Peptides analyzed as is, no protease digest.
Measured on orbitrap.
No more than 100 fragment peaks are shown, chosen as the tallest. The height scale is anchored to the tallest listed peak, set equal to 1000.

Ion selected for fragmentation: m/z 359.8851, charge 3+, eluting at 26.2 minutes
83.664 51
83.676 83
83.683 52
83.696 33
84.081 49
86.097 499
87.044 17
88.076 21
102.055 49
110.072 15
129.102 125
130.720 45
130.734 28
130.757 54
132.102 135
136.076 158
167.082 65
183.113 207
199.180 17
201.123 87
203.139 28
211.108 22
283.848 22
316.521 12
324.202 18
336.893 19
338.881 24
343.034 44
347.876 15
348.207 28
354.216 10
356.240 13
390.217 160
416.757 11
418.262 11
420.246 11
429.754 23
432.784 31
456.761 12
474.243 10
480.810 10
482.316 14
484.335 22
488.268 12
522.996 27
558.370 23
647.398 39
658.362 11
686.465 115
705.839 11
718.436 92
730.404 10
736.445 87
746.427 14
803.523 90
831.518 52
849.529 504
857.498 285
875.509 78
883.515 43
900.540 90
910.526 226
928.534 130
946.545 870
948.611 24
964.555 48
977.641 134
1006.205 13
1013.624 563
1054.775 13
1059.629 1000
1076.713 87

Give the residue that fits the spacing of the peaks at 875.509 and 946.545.
The match is alanine (A): gap 71.036, residue mass 71.037.

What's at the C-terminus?
L/I, that is, leucine or isoleucine.

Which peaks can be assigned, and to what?
946.55 b8+, 849.53 y7+, 86.10 imm. L/I, 857.50 b7-H2O+, 136.08 imm. Y, 132.10 y1+, 928.53 b8-H2O+, 686.47 y6+, 201.12 a2+, 875.51 b7+, 102.06 a1+, 84.08 imm. K-NH3, 203.14 y2+, 558.37 y5+, 211.11 b2-H2O+, 484.34 internal-KRAK, 283.85 y7+++, 356.24 internal-KRA, 658.36 b5-H2O+, 416.76 y7-NH3++

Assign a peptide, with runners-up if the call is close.
EVYKRAKAL
Reliability: high